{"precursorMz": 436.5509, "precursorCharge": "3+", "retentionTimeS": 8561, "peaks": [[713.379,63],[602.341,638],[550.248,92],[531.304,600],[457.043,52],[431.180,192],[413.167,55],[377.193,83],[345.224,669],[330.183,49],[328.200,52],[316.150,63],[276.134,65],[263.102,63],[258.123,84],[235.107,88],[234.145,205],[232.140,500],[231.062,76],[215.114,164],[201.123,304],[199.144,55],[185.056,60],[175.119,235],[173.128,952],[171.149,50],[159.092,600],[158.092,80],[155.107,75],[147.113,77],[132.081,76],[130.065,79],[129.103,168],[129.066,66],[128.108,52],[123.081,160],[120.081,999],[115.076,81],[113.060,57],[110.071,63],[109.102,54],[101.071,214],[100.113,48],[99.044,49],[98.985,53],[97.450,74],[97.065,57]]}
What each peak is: y1 +R at 175.119 | y2 +G at 232.140 | y3 +L at 345.224 | y4 +W at 531.304 | y5 +A at 602.341 | b2 +SL at 201.123 | b3 +D at 316.150 | b4 +D at 431.180 | y1-NH3 at 158.092 | y2-NH3 at 215.114 | y3-NH3 at 328.200 | y6-NH3 at 713.379 | b4-H2O at 413.167 | a2 at 173.128 | DD internal at 231.062 | DF-CO internal at 235.107 | AW internal at 258.123 | DF internal at 263.102 | FQ internal at 276.134 | Q immonium at 101.071 | F immonium at 120.081 | W immonium at 159.092
Putative IDs: {"SLDDFQAWLGR": "99%"}
Modified residues: none; Precursor mass error: +0.2 ppm; Bond coverage: 8 of 10; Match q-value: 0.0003; Organism: Mus musculus; Order taken from the database: S1-L2, F5-Q6

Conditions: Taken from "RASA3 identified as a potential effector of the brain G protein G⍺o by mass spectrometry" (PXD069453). The specimen is from Mus musculus. Sample conditions: material: whole brain lysate immunoprecipitate; treatment: control IgG IP; extract: gel plug in-gel tryptic digest. Enzyme: trypsin. Instrument: Q Exactive Plus.